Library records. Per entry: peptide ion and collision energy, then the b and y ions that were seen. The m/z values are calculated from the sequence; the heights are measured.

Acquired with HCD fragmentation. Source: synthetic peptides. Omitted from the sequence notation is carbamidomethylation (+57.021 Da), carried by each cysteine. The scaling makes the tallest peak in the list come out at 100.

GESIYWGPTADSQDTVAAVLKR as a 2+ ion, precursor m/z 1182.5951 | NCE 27
175.119 13 y1; 387.187 8 b4; 550.251 9 b5; 657.441 10 y6; 736.330 11 b6
786.423 14 y15++; 793.352 12 b7; 814.934 39 y16++; 857.557 21 y8; 907.973 52 y17++
989.505 50 y18++; 1089.563 19 y20++; 1187.674 30 y11; 1302.701 22 y12; 1373.738 10 y13
1571.839 59 y15; 1628.860 100 y16; 1814.940 30 y17

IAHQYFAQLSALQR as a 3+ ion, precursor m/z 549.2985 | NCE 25
175.119 4 y1; 287.669 5 y5++; 303.178 7 y2; 322.187 3 b3; 344.211 6 y6++
380.692 4 b6++; 408.240 3 y7++; 416.211 8 b7++; 416.262 21 y3; 450.246 3 b4
480.240 27 b8++; 487.299 31 y4; 536.782 8 b9++; 574.331 100 y5; 580.298 5 b10++
613.309 8 b5; 687.415 49 y6; 760.378 16 b6; 815.473 10 y7; 831.415 20 b7
886.510 4 y8; 959.473 34 b8; 1072.557 3 b9

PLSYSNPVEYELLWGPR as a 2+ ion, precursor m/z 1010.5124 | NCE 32
175.119 5 y1; 211.144 19 b2; 272.172 2 y2; 298.176 24 b3; 329.193 18 y3
461.239 5 b4; 515.273 14 y4; 548.271 4 b5; 628.357 9 y5; 662.314 8 b6
741.441 11 y6; 870.483 8 y7; 987.478 1 b9; 1033.547 23 y8; 1162.589 22 y9
1261.658 11 y10; 1358.710 100 y11; 1472.753 21 y12; 1559.785 26 y13; 1722.849 7 y14
1809.881 14 y15